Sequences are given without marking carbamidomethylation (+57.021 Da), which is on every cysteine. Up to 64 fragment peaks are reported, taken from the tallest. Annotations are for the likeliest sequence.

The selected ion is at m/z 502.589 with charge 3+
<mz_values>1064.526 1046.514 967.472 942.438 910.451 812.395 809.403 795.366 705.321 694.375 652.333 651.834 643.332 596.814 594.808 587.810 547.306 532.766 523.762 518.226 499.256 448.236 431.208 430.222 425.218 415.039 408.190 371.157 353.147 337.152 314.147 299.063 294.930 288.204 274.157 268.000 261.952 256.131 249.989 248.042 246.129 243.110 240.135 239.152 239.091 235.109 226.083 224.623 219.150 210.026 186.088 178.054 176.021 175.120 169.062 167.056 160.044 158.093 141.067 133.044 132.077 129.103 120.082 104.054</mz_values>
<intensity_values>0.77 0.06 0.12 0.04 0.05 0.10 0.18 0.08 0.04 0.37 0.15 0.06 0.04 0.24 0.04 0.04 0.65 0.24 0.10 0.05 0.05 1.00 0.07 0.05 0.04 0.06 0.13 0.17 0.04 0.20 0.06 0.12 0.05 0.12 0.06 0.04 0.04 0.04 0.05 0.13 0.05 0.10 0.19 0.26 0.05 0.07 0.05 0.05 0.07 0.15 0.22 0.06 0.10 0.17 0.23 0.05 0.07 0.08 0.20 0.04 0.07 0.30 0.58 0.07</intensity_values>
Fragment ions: 175.120 is y1, 288.204 is y2, 448.236 is y3, 224.623 is y3++, 547.306 is y4, 274.157 is y4++, 694.375 is y5, 809.403 is y6, 910.451 is y7, 967.472 is y8, 1064.526 is y9, 532.766 is y9++, 596.814 is y10++, 186.088 is b2, 314.147 is b3, 812.395 is b8, 430.222 is y3-H2O, 431.208 is y3-NH3, 1046.514 is y9-H2O, 523.762 is y9-H2O++, 587.810 is y10-H2O++, 651.834 is y11-H2O++, 652.333 is y11-NH3++, 169.062 is b2-NH3, 425.218 is b4-NH3, 795.366 is b8-NH3, 942.438 is b9-NH3, 158.093 is a2, 243.110 is int. NQ, 256.131 is int. PGT, 371.157 is int. PGTD, 518.226 is int. PGTDF, 120.082 is Imm-F, 133.044 is Imm-C(cam)
Suggested sequence: ANQKPGTDFVCIR
Estimated confidence: high
PTMs: only the fixed ones; Chemical formula: C64H104N20O20S; Calculated monoisotopic mass: 1504.7456 Da; Intensity explained: 69%; Bond coverage: 11 of 12; Observed mass: 1504.745 Da

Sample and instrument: The proteins underwent trypsin digestion. For these measurements the instrument was Q Exactive.